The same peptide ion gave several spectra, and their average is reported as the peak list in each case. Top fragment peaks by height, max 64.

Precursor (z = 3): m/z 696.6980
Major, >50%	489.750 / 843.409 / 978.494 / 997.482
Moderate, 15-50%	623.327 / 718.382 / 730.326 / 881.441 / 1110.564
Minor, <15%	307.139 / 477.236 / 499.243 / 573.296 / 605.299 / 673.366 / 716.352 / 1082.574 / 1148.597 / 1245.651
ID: RLEESDLPGLPYLQAVC[Carbamidomethyl]K (secure)
Modified residues: carbamidomethylation on C17
Formula: C92H150N24O29S
Calculated mass: 2087.0721 Da
Cleavages seen: 9 of 17
Interpreted peaks:
  307.139 y2
  489.750 y8(2+)
  499.243 b9(2+)
  573.296 internal PYLQA
  605.299 y5
  623.327 y11(2+)
  718.382 y6
  730.326 b6
  843.409 b7
  881.441 y7
  978.494 y8
  997.482 b9
  1082.574 a10
  1110.564 b10
  1148.597 y10
  1245.651 y11

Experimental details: Sample: Zea mays. Spectra were acquired by CID fragmentation.